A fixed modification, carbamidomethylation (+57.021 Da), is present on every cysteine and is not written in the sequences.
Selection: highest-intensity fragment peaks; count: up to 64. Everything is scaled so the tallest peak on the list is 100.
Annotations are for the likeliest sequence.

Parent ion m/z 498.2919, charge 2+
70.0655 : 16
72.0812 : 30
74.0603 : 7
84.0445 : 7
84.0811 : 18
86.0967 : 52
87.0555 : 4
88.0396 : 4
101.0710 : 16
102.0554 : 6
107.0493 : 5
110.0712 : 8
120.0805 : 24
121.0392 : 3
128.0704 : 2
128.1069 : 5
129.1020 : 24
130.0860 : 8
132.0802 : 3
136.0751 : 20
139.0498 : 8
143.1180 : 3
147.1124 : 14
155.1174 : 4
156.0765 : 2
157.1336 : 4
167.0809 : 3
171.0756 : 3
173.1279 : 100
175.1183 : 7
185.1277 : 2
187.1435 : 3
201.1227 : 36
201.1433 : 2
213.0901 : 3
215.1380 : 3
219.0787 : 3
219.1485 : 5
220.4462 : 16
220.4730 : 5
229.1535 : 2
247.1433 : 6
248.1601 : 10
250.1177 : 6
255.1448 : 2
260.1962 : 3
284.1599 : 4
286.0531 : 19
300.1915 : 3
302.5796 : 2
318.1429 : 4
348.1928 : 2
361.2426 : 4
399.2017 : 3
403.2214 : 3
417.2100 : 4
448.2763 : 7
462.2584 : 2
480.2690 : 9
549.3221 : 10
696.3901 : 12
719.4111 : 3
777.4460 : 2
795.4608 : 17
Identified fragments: 147.1124 = y1 +K | 248.1601 = y2 +T | 361.2426 = y3 +L | 448.2763 = y4 +S | 549.3221 = y5 +T | 696.3901 = y6 +F | 795.4608 = y7 +V | 201.1227 = b2 +TV | 300.1915 = b3 +V | 129.1020 = y1-H2O | 130.0860 = y1-NH3 | 777.4460 = y7-H2O | 74.0603 = a1 | 173.1279 = a2 | 187.1435 = internal-LT-CO | 215.1380 = internal-LT | 219.1485 = internal-VF-CO | 247.1433 = internal-VF | 348.1928 = internal-VFT | 72.0812 = immonium V | 84.0811 = immonium K-NH3 | 86.0967 = immonium L/I | 120.0805 = immonium F
Best match: TVVFTSLTK (prob. 0.99)
Intensity explained: 63% | Cleavages seen: 7 of 8 | Taxon: Plasmodium falciparum | Neutral mass: 994.569 Da

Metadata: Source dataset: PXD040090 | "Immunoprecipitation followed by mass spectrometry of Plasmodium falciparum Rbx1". organism=Plasmodium falciparum 3D7. Interaction partners of the Plasmodium falciparum RING-box protein Rbx1 were identified by Myc-Trap immunoprecipitation from parasites episomally expressing myc-tagged PfRbx1. Wild type D10 parasites processed the same way served as the control, with three experiments each. Recorded for this sample: genotype: episomal PfRbx1-myc expression; treatment: Myc-Trap immunoprecipitation; extract: anti-Myc immunoprecipitate eluate. Proteins were proteolysed with trypsin. Fragmentation was carried out by HCD, with Q Exactive HF as the instrument.